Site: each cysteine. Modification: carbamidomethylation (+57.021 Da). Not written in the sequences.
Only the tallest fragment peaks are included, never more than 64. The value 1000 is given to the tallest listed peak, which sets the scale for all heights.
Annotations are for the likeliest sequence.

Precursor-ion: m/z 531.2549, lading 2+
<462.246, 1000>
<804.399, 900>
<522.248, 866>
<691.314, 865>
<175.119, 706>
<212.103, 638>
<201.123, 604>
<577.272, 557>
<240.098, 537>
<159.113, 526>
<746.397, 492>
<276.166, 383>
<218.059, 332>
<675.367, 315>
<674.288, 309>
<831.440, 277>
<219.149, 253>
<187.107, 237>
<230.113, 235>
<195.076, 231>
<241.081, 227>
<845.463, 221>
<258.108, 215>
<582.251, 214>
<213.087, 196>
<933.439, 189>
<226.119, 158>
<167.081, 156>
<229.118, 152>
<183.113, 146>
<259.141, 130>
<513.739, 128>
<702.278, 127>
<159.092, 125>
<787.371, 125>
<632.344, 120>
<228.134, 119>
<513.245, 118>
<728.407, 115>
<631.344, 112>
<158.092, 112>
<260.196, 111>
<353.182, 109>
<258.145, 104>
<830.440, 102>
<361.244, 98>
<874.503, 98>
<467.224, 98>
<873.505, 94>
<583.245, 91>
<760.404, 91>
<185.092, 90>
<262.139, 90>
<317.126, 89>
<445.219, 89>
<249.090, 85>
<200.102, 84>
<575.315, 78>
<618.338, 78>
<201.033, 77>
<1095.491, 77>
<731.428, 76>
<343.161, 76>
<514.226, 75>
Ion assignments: y1 +R (175.12), y2 +T (276.17), y3 +W (462.25), y4 +D (577.27), y5 +N (691.31), y6 +L (804.40), y7 +E (933.44), y7(2+) (467.22), b2 +QE (258.11), y1-NH3 (158.09), y2-NH3 (259.14), y3-NH3 (445.22), y5-NH3 (674.29), y6-NH3 (787.37), b2-H2O (240.10), b2-NH3 (241.08), b3-H2O (353.18), b5-H2O (582.25), a2 (230.11), prec-H2O(2+) (522.25), int. LN (228.13), int. LND (343.16), immonium W (159.09)
Assignment: QELNDWTR
Confidence in the match: 99%
Other contenders: none found
Chemical formula: C45H68N14O16 | Matched intensity: 53% | From protein: DUF1523 domain-containing protein (SPO3320, Q5LN92) | Stretches of unproven order: none
Probable second peptide in the scan: SVAAGEAITIK/2 at m/z 530.31, with b2 (187.11), b3 (258.15), y2 (260.20), y3 (361.24), y7 (731.43), y9 (873.51)

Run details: Species listed for the study: Alteromonas macleodii and Ruegeria pomeroyi DSS-3. The sample: strain: DSS-3; material: cells; medium: acetate. The digestion used trypsin. Instrument | Orbitrap Fusion.